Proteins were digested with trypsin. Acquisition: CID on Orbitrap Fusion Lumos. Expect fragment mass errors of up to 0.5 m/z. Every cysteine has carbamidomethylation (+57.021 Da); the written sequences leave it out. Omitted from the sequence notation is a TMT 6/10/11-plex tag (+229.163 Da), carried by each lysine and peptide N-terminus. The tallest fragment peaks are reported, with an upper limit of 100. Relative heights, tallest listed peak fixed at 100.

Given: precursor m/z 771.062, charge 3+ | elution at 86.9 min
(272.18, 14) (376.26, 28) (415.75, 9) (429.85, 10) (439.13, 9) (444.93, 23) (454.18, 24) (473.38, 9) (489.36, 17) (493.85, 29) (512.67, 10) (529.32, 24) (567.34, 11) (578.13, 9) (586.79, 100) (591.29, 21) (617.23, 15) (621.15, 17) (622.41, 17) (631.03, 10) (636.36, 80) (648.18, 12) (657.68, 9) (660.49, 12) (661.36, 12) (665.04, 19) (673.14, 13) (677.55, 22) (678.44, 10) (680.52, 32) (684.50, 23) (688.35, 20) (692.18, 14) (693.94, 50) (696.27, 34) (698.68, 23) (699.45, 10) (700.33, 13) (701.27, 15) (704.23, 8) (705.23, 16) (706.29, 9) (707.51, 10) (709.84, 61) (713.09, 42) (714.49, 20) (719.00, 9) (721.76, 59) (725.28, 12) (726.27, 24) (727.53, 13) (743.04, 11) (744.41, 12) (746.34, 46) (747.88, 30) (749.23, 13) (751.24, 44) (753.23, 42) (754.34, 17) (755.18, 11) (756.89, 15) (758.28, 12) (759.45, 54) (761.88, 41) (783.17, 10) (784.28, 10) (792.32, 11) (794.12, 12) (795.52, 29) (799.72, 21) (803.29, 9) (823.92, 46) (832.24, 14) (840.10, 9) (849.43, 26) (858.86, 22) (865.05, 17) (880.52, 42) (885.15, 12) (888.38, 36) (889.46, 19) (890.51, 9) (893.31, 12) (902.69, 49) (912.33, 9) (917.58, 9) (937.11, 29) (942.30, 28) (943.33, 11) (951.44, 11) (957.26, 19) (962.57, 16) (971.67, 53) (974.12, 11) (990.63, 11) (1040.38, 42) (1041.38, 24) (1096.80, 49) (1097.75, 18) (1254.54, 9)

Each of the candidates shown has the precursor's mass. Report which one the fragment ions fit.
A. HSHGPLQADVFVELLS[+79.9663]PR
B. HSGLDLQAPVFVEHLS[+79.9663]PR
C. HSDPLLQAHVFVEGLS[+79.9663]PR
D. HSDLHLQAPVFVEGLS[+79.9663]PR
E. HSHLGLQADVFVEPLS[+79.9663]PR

(A)
Per candidate, the matched b and y ions number 24 for A, 8 for B, 6 for C, 6 for D and 11 for E.

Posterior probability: 0.99
Assignments:
mz,ion
272.18,y2
429.85,b6²⁺
439.13,y3
454.18,b2 or y4-H3PO4
493.85,b7²⁺
529.32,b8²⁺
567.34,y5-H3PO4
586.79,b9²⁺
591.29,b3
636.36,b10²⁺
696.27,y6-H3PO4
709.84,b11²⁺
713.09,b17³⁺
759.45,b12²⁺
795.52,y7-H3PO4
823.92,b13²⁺
880.52,b14²⁺
893.31,y7
937.11,b15²⁺
971.67,b16-H3PO4²⁺
1040.38,y8
1041.38,y8 iso1
1254.54,y10